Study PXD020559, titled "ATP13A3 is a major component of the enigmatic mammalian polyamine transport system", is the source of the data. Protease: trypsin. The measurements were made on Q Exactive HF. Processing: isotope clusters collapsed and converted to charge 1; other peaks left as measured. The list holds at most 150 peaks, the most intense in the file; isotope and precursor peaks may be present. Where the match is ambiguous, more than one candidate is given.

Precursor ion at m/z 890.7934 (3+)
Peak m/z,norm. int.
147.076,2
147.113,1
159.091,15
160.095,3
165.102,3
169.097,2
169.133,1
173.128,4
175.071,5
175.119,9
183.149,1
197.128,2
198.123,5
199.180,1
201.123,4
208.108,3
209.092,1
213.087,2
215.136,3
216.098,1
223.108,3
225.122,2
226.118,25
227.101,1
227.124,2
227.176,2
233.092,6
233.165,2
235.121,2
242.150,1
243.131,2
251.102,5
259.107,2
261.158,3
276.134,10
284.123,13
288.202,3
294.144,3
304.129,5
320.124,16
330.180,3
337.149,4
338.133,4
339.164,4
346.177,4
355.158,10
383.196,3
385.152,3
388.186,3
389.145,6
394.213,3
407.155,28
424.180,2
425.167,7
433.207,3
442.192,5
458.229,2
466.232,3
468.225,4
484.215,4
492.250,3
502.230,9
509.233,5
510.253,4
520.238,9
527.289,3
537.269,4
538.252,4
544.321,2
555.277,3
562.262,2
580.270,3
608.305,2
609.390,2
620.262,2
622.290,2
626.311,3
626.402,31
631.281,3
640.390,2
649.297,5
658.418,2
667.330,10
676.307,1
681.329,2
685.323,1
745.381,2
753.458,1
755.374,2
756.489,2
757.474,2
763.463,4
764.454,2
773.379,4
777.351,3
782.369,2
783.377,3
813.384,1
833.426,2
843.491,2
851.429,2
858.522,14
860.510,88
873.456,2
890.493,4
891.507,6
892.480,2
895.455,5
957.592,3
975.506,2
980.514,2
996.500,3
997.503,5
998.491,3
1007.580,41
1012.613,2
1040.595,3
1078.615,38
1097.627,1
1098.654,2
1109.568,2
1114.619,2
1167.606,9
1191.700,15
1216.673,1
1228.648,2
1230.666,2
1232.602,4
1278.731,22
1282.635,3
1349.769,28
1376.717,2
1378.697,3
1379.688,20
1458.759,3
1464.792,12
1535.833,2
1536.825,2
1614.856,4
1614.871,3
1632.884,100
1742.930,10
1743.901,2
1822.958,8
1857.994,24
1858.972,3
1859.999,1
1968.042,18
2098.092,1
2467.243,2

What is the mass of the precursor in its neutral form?
With 1.00728 as the proton mass, (m/z − 1.00728) × 3 = 2669.358 Da.

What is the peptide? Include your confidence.
SSYSIFQPQPADASLAFPHPQLIR
Chance of being right: 0.99
Alternatives: -

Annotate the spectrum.
| m/z | ion |
|---|---|
| 147.076 | a2 |
| 169.097 | int(PA) |
| 173.128 | int(SI-CO) |
| 175.071 | b2 |
| 175.119 | y1 |
| 198.123 | int(QP-CO) |
| 199.180 | int(LI-CO) |
| 201.123 | int(SI) |
| 223.108 | int(SY-CO) |
| 226.118 | int(QP) |
| 227.124 | int(QP) M+1 |
| 227.176 | int(LI) |
| 233.092 | int(SY-H2O) |
| 233.165 | int(IF-CO) |
| 235.121 | int(PH) |
| 242.150 | int(QL) |
| 251.102 | int(SY) |
| 261.158 | int(IF) |
| 276.134 | int(FQ) |
| 284.123 | int(PAD) |
| 288.202 | y2 |
| 320.124 | b3-H2O |
| 338.133 | b3 |
| 355.158 | int(PADA) |
| 407.155 | b4-H2O |
| 425.167 | b4 |
| 442.192 | int(PADAS) |
| 509.233 | int(PQPAD) |
| 510.253 | a5 |
| 520.238 | b5-H2O |
| 538.252 | b5 |
| 555.277 | int(PADASL) |
| 580.270 | int(PQPADA) |
| 626.402 | y5 |
| 685.323 | b6 |
| 763.463 | y6 |
| 813.384 | b7 |
| 843.491 | y7-NH3 |
| 860.510 | y7 |
| 1007.580 | y8 |
| 1078.615 | y9 |
| 1191.700 | y10 |
| 1278.731 | y11 |
| 1349.769 | y12 |
| 1464.792 | y13 |
| 1535.833 | y14 |
| 1536.825 | y14 M+1 |
| 1614.871 | y15-H2O |
| 1632.884 | y15 |
| 1742.930 | y16-H2O |
| 1857.994 | y17 |
| 1968.042 | y18-H2O |

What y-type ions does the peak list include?
y1, y2, y5, y6, y7, y8, y9, y10, y11, y12, y13, y14, y15 and y17.